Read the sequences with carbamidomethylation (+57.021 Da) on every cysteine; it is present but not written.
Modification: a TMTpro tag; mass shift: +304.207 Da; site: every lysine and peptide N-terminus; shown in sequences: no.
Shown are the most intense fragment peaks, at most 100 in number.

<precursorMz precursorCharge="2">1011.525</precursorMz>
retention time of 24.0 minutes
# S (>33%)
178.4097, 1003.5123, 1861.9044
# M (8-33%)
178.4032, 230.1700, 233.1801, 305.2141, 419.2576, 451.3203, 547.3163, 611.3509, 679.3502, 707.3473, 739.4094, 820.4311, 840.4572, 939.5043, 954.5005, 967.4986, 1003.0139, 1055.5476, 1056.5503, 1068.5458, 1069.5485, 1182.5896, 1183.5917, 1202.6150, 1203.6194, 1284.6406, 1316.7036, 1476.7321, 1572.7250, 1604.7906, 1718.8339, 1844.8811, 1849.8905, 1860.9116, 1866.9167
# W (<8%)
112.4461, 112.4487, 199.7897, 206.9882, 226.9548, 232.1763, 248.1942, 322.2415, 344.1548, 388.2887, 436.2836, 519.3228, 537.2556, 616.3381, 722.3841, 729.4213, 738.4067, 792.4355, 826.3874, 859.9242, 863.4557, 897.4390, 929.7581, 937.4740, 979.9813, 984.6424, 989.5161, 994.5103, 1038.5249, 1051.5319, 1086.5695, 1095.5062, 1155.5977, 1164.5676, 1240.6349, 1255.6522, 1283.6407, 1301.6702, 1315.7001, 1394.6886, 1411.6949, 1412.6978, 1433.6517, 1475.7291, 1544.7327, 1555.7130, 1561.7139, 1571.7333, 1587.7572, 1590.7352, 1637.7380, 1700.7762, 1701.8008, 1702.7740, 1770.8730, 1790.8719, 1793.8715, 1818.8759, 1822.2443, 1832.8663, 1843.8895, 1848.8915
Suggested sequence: NQCLFTNTQCK, 0.99
Modifications: only the fixed ones
Formula: C73[13C]14H142N20[15N]4O26S2
Monoisotopic mass: 2021.0320 Da
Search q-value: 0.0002
Fragment assignments: 451.3203 (y1), 611.3509 (y2), 739.4094 (y3), 840.4572 (y4), 954.5005 (y5), 1055.5476 (y6), 1202.6150 (y7), 1315.7001 (y8), 1475.7291 (y9), 419.2576 (b1), 547.3163 (b2), 707.3473 (b3), 820.4311 (b4), 967.4986 (b5), 1068.5458 (b6), 1182.5896 (b7), 1283.6407 (b8), 1411.6949 (b9), 1571.7333 (b10), 722.3841 (y3-NH3), 937.4740 (y5-NH3), 1038.5249 (y6-NH3), 519.3228 (a2), 679.3502 (a3), 792.4355 (a4), 939.5043 (a5), 1003.0139 (precursor-NH3 2+), 344.1548 (int(NTQ)), 305.2141 (whole tag), 1056.5503 (y6 isotope), 1183.5917 (b7 isotope), 1203.6194 (y7 isotope), 1316.7036 (y8 isotope)

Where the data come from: The material is from Homo sapiens. The sample: strain: HCT116; material: cell lysate; extract: soluble fraction after 48-58 °C heat gradient; multiplexed treatments: water control, O-acetyl-ADP-ribose, ADP-ribose, nicotinamide, NAD, AMP (1 mM each). Protease used: trypsin. Spectra from Orbitrap Fusion Lumos, fragmentation method HCD.